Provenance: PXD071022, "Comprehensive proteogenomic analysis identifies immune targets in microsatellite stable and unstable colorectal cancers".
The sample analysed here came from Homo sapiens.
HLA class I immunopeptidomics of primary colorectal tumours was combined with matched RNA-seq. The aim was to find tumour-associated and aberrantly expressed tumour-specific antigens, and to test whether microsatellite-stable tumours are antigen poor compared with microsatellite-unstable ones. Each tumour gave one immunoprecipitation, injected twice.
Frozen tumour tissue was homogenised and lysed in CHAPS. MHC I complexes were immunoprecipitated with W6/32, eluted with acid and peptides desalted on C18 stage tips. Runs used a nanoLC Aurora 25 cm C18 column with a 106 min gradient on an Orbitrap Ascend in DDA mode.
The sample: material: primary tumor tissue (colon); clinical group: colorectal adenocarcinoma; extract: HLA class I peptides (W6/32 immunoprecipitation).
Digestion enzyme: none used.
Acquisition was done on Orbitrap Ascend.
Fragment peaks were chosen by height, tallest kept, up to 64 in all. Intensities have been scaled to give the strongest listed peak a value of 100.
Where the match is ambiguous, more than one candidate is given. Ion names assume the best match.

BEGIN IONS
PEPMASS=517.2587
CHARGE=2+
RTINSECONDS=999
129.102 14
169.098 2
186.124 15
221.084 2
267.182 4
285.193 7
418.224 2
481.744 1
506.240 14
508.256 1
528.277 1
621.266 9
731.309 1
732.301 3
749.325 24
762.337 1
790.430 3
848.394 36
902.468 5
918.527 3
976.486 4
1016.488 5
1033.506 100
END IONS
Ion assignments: 169.098 = b2-NH3, 186.124 = b2, 267.182 = b3-H2O, 285.193 = b3, 506.240 = y4, 508.256 = p-H2O++, 528.277 = b5, 621.266 = y5, 731.309 = y6-H2O, 732.301 = y6-NH3, 749.325 = y6, 848.394 = y7, 976.486 = y8, 1033.506 = p
Top candidate: GKVQDAREM
Estimated confidence: secure
PTMs: none
Precursor error: +0.6 ppm
Bonds covered: 5 of 8
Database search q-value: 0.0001
Source protein: Polymerase delta-interacting protein 3 (POLDIP3, Q9BY77)
Residues: 89-97
Observed mass: 1032.503 Da
Stretches of unproven order: A6-M9